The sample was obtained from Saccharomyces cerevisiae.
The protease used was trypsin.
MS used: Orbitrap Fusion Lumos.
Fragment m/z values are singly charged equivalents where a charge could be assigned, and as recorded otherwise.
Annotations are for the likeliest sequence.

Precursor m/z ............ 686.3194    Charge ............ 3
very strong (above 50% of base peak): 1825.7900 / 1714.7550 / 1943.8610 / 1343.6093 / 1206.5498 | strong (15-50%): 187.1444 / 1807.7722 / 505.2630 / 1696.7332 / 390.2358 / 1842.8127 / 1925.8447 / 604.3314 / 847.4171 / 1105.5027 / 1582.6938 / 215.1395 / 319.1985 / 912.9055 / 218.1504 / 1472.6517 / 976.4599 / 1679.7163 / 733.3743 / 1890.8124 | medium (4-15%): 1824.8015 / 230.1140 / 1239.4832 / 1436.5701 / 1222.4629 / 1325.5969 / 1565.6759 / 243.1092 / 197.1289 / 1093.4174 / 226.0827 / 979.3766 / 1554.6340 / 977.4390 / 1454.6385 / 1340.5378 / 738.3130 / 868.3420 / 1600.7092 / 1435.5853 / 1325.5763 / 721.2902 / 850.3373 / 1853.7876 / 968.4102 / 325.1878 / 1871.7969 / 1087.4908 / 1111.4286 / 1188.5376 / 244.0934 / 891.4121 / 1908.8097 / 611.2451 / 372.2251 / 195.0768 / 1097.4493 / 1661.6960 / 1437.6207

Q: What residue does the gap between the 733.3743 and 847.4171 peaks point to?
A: Between the peaks lies a gap of 114.0428, matching asparagine (N), for which the residue mass is 114.0429.

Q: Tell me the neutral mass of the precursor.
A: M = (m/z − 1.00728) × 3 = 2055.936 Da.

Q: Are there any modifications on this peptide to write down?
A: No modification to report.

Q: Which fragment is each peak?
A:
* 218.15 = y2+
* 319.20 = y3+
* 390.24 = y4+
* 505.26 = y5+
* 604.33 = y6+
* 733.37 = y7+
* 847.42 = y8+
* 976.46 = y9+
* 1105.50 = y10+
* 1206.55 = y11+
* 1343.61 = y12+
* 1472.65 = y13+
* 1600.71 = y14+
* 1714.76 = y15+
* 1842.81 = y16+
* 1943.86 = y17+
* 215.14 = b2+
* 372.23 = y4-H2O+
* 1087.49 = y10-H2O+
* 1188.54 = y11-H2O+
* 1325.60 = y12-H2O+
* 1454.64 = y13-H2O+
* 1582.69 = y14-H2O+
* 1696.73 = y15-H2O+
* 1824.80 = y16-H2O+
* 1825.79 = y16-NH3+
* 912.91 = y16-H2O++
* 1925.84 = y17-H2O+
* 197.13 = b2-H2O+
* 325.19 = b3-H2O+
* 187.14 = a2+
* 226.08 = int(EN-H2O)
* 230.11 = int(TQ)
* 243.11 = int(QN)
* 244.09 = int(EN)

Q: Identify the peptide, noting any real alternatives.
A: {"LTQNQEHTEENEVDATAK": "near certain"}